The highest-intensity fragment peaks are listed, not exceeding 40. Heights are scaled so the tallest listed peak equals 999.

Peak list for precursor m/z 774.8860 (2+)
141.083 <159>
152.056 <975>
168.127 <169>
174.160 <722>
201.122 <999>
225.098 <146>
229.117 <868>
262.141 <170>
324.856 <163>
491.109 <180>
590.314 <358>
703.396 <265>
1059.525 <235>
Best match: DLFNNNQLSQLDK
P(correct): 90%
Error: -0.3 ppm; Matched intensity: 54%; Backbone bonds with an ion: 5 of 12; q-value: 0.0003; Taxon: Caenorhabditis elegans; Neutral mass: 1547.757 Da; Residues whose order the peaks leave open: D1-L2, F3-N4, N5-Q7, S9-L11, D12-K13
Ions assigned:
y2	262.141
y5	590.314
y6	703.396
y9	1059.525
b2	229.117
a2	201.122

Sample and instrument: The sample under study is from Caenorhabditis elegans. Sample conditions: material: whole worm lysate, RNA bait pulldown; time: gravid adult; medium: NGM plates with E. coli HB101. The protease used was trypsin. Spectrometer: Q Exactive. Where isotope peaks gave a fragment's charge, it was converted to its singly charged m/z.